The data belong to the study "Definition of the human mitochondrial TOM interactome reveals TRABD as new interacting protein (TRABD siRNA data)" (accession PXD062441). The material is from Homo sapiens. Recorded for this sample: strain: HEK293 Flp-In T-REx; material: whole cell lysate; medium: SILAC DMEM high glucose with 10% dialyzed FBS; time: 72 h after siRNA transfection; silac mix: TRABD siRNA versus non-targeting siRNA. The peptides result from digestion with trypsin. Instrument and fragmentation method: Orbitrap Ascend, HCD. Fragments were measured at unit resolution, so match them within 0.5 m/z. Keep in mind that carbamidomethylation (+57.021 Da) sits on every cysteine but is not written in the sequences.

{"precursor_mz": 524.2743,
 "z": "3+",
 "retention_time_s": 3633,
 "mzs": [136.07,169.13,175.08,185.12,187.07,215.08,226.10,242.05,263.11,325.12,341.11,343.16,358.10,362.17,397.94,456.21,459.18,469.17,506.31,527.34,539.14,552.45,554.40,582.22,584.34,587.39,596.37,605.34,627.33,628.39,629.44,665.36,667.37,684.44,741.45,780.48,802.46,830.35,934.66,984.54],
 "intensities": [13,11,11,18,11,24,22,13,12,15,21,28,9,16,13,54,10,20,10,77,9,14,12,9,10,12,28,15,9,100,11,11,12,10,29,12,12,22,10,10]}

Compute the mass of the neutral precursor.
It is 1569.801 Da, since (m/z − 1.00728) × 3 gives that value.

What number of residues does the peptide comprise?
Length: 14 residues.

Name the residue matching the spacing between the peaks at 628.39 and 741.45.
The two peaks differ by 113.06; this matches leucine or isoleucine (L/I), residue mass 113.08.

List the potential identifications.
VDFPQDQLTALTGR[Label:13C(6)15N(4)]
Certainty: 0.99

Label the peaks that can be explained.
185.12 -> y1+, 187.07 -> a2+, 215.08 -> b2+, 242.05 -> y2+, 343.16 -> y3+, 362.17 -> b3+, 456.21 -> y4+, 459.18 -> b4+, 527.34 -> y5+, 587.39 -> b5+, 596.37 -> y11-H2O++, 605.34 -> y11++, 628.39 -> y6+, 629.44 -> y6+ 13C, 665.36 -> b12++, 741.45 -> y7+, 830.35 -> b7+, 984.54 -> y9+

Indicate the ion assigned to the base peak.
What appears at m/z 628.39 is y6+, namely the last 6 residues (TALTGR), charge 1+.

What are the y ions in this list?
y1, y2, y3, y4, y5, y6, y7, y9 and y11.